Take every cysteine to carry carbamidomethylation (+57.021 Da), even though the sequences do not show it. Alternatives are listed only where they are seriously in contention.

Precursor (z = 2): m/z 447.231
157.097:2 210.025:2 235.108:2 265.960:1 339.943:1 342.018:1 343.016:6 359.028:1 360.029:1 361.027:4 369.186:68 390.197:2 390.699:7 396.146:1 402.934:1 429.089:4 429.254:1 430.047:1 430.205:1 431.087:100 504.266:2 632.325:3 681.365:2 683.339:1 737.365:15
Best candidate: GVPQSMFK
Confidence in the match: 40%
Other possibilities: something else (60%)
Annotated peaks:
b2	157.10
y6++	369.19
y6	737.37

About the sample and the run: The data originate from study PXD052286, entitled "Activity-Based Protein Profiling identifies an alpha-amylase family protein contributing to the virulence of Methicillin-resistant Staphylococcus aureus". Sample source (organism): Staphylococcus aureus. Live cells labelled with biotinylated probes (2 µM) or DMSO, lysed in RIPA, streptavidin enrichment, on-bead trypsin digestion, C18 cleanup; nanoLC C18 60 min gradient, Orbitrap Exploris 480 DDA Top20; Proteome Discoverer 2.5. Sample conditions: strain: USA300 JE2; material: cells; medium: tryptic soy agar with 100 mM MgCl2; time: 24 h growth; extract: streptavidin enrichment of probe-labelled proteins. Proteins were proteolysed with trypsin. Fragmentation = CID.